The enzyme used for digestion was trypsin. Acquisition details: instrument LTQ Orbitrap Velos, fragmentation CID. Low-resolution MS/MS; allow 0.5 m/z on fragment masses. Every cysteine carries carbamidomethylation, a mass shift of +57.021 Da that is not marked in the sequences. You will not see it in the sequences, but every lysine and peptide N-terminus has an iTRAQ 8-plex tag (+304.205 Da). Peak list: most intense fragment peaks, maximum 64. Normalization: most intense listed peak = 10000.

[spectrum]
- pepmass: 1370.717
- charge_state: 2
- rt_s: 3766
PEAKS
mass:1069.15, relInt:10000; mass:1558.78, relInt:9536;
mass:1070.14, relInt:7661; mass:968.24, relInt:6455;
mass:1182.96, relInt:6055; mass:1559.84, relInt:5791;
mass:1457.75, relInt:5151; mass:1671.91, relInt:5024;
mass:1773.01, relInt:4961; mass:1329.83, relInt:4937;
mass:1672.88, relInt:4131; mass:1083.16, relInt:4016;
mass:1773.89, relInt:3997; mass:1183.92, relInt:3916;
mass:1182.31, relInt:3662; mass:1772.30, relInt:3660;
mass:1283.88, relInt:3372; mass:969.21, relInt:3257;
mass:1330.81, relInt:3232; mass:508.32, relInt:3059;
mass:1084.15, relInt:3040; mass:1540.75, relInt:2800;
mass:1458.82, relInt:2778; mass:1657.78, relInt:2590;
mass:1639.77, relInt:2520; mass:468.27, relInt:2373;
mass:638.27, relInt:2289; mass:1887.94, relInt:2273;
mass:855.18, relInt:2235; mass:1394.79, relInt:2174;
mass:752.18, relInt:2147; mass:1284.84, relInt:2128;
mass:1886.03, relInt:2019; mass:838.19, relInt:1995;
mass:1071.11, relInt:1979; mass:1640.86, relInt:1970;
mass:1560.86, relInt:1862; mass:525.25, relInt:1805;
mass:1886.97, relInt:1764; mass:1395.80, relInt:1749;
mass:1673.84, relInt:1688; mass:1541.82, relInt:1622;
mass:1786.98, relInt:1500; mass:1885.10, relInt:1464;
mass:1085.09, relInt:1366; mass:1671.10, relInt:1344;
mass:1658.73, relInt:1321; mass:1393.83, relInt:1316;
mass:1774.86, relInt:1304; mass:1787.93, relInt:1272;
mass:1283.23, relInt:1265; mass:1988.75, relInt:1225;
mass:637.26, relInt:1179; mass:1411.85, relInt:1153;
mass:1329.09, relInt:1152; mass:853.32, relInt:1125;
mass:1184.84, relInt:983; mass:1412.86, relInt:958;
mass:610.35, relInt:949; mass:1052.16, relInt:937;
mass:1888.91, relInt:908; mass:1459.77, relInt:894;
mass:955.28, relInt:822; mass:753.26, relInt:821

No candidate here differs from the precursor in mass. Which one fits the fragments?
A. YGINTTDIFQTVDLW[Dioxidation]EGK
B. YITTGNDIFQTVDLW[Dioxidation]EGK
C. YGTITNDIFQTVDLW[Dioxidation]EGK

A, that is, YGINTTDIFQTVDLW[Dioxidation]EGK.

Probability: 0.90
Interpreted peaks:
- y2, 508.32
- y3, 637.26
- y4, 855.18
- y5, 968.24
- y8, 1283.88
- y9, 1411.85
- y10, 1558.78
- y11, 1671.91
- y12, 1786.98
- y13, 1887.94
- y14, 1988.75
- y15++, 1052.16
- b1, 468.27
- b2, 525.25
- b3, 638.27
- b4, 752.18
- b5, 853.32
- b9, 1329.83
- b10, 1457.75
- b12, 1657.78
- b13, 1773.01
- b14, 1886.03
- y9-NH3, 1394.79
- b12-H2O, 1639.77
- a3, 610.35
- y7 or b8, 1182.31
- b11-H2O or y10-H2O, 1540.75
- b4 isotope, 753.26
- y5 isotope, 969.21
- y8 isotope, 1284.84
- b9 isotope, 1330.81
- y9-NH3 isotope, 1395.80
- y9 isotope, 1412.86
- b10 isotope, 1458.82
- y10 isotope, 1559.84
- b12 isotope, 1658.73
- y11 isotope, 1672.88
- b13 isotope, 1773.89
- y12 isotope, 1787.93
- b14 isotope, 1886.97
- y13 isotope, 1888.91